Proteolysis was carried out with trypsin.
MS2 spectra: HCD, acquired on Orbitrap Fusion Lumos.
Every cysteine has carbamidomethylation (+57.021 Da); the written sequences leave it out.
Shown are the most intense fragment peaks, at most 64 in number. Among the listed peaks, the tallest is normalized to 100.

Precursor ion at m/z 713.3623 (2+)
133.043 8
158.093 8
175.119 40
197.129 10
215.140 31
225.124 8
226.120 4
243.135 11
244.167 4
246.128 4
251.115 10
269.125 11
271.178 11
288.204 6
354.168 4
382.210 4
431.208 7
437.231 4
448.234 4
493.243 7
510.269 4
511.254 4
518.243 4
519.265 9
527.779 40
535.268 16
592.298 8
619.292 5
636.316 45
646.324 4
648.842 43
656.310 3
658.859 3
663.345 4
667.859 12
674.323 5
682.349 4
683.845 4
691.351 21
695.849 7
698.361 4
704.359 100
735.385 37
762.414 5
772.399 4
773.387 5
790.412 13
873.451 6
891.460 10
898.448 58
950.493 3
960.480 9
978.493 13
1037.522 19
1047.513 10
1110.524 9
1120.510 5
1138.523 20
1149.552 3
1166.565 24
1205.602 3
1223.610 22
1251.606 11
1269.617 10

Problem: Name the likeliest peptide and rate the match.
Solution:
- ELERYVTSCLR, probability 99%

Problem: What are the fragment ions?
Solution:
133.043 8 immonium C(cam)
158.093 8 y1-NH3
175.119 40 y1
197.129 10 none
215.140 31 a2
225.124 8 b2-H2O
226.120 4 none
243.135 11 b2
244.167 4 none
246.128 4 none
251.115 10 none
269.125 11 none
271.178 11 y2-NH3
288.204 6 y2
354.168 4 b3-H2O
382.210 4 none
431.208 7 y3-NH3
437.231 4 b7-H2O++
448.234 4 y3
493.243 7 none
510.269 4 b4-H2O
511.254 4 b4-NH3
518.243 4 y4-NH3
519.265 9 y8-NH3++
527.779 40 y8++
535.268 16 y4
592.298 8 y9++
619.292 5 y5-NH3
636.316 45 y5
646.324 4 none
648.842 43 y10++
656.310 3 none
658.859 3 none
663.345 4 none
667.859 12 none
674.323 5 b5-NH3
682.349 4 none
683.845 4 none
691.351 21 none
695.849 7 none
698.361 4 none
704.359 100 parent-H2O++
735.385 37 y6
762.414 5 a6
772.399 4 b6-H2O
773.387 5 b6-NH3
790.412 13 b6
873.451 6 b7-H2O
891.460 10 b7
898.448 58 y7
950.493 3 a8
960.480 9 b8-H2O
978.493 13 b8
1037.522 19 y8-NH3
1047.513 10 none
1110.524 9 a9
1120.510 5 b9-H2O
1138.523 20 b9
1149.552 3 none
1166.565 24 y9-NH3
1205.602 3 none
1223.610 22 a10
1251.606 11 b10
1269.617 10 none

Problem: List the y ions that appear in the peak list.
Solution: y1, y2, y3, y4, y5, y6, y7, y8, y9 and y10.

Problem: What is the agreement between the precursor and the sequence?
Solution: Calculation gives m/z 713.3614, hence an error of +1.3 ppm.

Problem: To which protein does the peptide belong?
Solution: Bromodomain-containing protein 4 (BRD4, O60885), residues 666 to 676.